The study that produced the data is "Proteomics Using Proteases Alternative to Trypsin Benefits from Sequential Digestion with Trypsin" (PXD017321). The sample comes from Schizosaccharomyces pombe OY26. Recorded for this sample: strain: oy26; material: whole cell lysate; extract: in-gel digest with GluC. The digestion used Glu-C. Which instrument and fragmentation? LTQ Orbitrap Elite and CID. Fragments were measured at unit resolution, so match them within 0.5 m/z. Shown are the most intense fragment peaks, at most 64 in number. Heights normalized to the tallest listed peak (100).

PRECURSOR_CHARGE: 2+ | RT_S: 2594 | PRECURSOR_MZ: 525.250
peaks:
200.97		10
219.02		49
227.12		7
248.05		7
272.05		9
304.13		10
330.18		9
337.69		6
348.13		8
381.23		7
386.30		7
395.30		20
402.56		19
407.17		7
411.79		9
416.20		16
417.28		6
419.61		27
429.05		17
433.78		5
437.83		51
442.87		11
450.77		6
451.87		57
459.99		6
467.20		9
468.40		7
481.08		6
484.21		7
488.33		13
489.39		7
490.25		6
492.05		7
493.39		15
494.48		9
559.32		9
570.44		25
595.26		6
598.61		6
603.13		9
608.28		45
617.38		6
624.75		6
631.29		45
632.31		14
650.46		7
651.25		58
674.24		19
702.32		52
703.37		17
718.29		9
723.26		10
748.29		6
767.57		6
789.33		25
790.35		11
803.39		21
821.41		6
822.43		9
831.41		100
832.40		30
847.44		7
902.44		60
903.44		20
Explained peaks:
y(2)+: 219.02
y(3)+: 348.13
y(7)+: 821.41
b(5)+: 631.29
b(6)+: 702.32
b(7)+: 831.41
b(7)++: 416.20
b(8)+: 902.44
b(8)++: 451.87
y(3)-H2O+: 330.18
y(7)-H2O+ or a(7)+: 803.39
b(5)+ iso1: 632.31
b(6)+ iso1: 703.37
b(7)+ iso1: 832.40
b(8)+ iso1: 903.44
Candidate: IDRM(+15.99)VAEAE (prob. 99%)
Chemical formula: C42H72N12O17S
Monoisotopic mass: 1048.4859 Da
Explained intensity: 45%
Bond coverage: 5 of 8
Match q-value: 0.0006
Protein's organism: Schizosaccharomyces pombe
Precursor neutral mass: 1048.485 Da
Order taken from the database: I1-D2, R3-V5